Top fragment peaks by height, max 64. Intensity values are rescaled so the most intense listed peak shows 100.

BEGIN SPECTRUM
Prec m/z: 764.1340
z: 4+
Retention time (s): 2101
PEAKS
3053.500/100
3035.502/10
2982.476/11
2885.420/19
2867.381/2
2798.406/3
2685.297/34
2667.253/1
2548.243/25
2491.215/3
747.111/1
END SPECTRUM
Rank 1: APSIHGGSGGRGVSVSSTRFVTSSSGSYGGVR (0.60)
What each peak is: 2491.215 y26, 2548.243 y27, 2685.297 y28, 2798.406 y29, 2885.420 y30, 2982.476 y31, 2867.381 y30-H2O, 3053.500 precursor

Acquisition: Sampled organism(s): Mus musculus. Digest: trypsin. Mass spectrometer: Q Exactive.